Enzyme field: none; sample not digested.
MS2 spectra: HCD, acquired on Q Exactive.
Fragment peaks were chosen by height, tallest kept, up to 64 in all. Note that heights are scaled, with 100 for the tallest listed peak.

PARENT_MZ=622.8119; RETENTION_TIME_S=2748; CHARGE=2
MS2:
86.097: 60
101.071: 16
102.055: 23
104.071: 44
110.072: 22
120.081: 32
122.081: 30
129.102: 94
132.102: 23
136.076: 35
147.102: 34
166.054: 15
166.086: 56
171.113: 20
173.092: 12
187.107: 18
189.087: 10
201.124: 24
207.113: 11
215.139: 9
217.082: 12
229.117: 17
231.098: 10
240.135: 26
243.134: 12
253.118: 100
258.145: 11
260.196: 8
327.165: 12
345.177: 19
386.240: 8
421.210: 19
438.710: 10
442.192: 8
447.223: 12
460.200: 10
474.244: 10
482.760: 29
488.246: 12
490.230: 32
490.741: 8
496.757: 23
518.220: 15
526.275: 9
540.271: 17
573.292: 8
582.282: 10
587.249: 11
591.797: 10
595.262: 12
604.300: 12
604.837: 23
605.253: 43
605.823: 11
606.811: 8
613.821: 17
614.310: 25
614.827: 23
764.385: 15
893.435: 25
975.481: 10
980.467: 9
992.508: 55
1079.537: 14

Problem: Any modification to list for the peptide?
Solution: The answer is no.

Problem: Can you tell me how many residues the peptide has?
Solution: Residues: 10.

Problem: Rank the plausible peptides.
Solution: {"KEKSYQEVSF": 0.99}

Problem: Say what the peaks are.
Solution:
- y2, 253.118
- y1, 166.086
- b8, 992.508
- Y immonium, 136.076
- F immonium, 120.081
- b2-H2O, 240.135
- b7, 893.435
- b8^2, 496.757
- E immonium, 102.055
- internal EKS, 345.177
- b9^2, 540.271
- Q immonium, 101.071
- b9, 1079.537
- b7^2, 447.223
- internal EKS-H2O, 327.165
- b8-NH3^2, 488.246
- b2, 258.145
- b7-NH3^2, 438.710
- b8-NH3, 975.481
- b3, 386.240

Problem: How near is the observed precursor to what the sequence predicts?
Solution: theoretical_mz=622.8115; error=+0.6 ppm.